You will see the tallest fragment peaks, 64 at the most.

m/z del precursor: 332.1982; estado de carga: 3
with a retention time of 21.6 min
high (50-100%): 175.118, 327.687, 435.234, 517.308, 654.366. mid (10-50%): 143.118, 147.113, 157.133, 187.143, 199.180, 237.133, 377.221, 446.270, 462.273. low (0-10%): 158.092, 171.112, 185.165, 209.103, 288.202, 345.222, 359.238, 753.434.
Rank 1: AGIVHATIGR
Conf.: very high, 99%
Alternative assignments: none close
Mods: none
Formula: C43H75N15O12
Share of listed intensity explained: 76%
Backbone bonds with an ion: 7 of 9
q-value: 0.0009
Neutral mass: 993.573 Da
Peak assignments: 143.118 internal GI-CO; 158.092 y1-NH3; 171.112 internal GI; 175.118 y1; 209.103 internal HA; 237.133 internal VH; 327.687 y6²⁺; 345.222 y3; 377.221 y7²⁺; 446.270 y4; 462.273 y9²⁺; 517.308 y5; 654.366 y6; 753.434 y7

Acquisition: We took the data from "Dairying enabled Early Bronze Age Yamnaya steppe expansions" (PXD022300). Sample conditions: organism: Homo sapiens; material: dental calculus (ancient). Protease for the digest: trypsin. Recorded on Q Exactive HF.